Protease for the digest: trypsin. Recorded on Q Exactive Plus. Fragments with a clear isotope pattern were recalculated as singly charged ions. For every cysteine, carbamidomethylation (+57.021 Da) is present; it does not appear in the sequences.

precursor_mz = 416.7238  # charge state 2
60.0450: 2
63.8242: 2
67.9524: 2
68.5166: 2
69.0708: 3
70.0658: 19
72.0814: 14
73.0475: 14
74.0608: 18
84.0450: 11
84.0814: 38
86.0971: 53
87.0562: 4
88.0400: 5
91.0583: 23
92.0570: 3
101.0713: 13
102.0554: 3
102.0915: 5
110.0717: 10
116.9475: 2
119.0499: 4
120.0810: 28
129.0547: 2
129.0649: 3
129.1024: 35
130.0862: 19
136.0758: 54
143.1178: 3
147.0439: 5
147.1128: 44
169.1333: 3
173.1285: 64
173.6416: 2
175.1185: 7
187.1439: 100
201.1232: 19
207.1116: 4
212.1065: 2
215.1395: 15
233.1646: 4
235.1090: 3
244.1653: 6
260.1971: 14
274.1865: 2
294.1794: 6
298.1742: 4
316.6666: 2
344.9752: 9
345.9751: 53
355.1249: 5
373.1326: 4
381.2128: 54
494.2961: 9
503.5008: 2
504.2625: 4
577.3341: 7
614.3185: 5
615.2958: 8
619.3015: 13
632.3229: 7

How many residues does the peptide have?
Its length is 7 residues.

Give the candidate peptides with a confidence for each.
  SLQEDIK [0.90]

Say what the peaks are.
60.0450 a1, 84.0450 immonium E-H2O, 84.0814 immonium K-NH3, 86.0971 immonium L/I, 88.0400 immonium D, 101.0713 immonium Q, 102.0554 immonium E, 129.1024 y1-H2O, 130.0862 y1-NH3, 147.1128 y1, 173.1285 a2, 201.1232 b2, 260.1971 y2, 316.6666 y5 2+, 355.1249 QED-H2O internal, 373.1326 QED internal, 504.2625 y4, 614.3185 y5-H2O, 615.2958 y5-NH3, 632.3229 y5

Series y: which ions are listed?
y1, y2, y4 and y5.

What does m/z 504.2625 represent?
Ion: y4. m/z: 504.2625. Corresponds to the last 4 residues (EDIK), charge 1+.

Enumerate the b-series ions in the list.
b2.

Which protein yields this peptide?
Transporter (BKM63_07285, A0A1J7BVM6), residues 343 to 349 (other genes whose proteins hold it: 1).